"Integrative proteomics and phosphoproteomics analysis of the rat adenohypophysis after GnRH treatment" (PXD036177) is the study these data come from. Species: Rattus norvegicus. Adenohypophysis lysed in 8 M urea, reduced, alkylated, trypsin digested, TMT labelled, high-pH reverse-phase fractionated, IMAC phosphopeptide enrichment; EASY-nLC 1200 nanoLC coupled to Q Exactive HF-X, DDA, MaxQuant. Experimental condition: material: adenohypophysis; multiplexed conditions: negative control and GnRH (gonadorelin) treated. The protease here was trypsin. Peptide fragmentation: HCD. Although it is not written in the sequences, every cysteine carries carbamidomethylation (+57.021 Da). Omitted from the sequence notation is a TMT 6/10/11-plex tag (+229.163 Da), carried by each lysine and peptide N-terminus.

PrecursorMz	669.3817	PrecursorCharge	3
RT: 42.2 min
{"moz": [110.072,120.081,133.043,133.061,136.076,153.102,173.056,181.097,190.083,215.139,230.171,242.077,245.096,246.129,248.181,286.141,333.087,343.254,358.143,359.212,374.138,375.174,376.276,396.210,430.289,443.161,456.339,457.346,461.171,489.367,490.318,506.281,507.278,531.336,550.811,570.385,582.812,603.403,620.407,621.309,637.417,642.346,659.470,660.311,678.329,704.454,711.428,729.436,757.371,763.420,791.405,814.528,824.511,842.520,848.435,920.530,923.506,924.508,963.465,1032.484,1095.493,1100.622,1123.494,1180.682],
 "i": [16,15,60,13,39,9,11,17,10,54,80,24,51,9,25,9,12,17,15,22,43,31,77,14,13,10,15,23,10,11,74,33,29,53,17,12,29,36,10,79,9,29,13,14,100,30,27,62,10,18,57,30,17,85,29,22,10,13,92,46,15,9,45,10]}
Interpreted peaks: 842.520 b6, 230.171 cleaved tag, 376.276 y1, 490.318 y2, 729.436 b5, 531.336 b3, 374.138 int(PM[+15.9949]E), 603.403 y3, 704.454 y4, 814.528 a6, 582.812 y8^2+, 711.428 b5-18, 920.530 y6, 824.511 b6-18, 550.811 y8-64^2+, 430.289 b2, 461.171 int(PM[+15.9949]ES), 1100.622 y8-64
Candidate: SLTPTLPM[+15.9949]ESTLNK
How sure: 0.99
Alternatives: none in contention
Modified residues: oxidation on M8 | Error: +3.1 ppm | Matched intensity: 37% | Backbone bonds with an ion: 9 of 13 | Source protein: Calpastatin (Cast, P27321) | Species: Rattus norvegicus | Observed mass: 2005.123 Da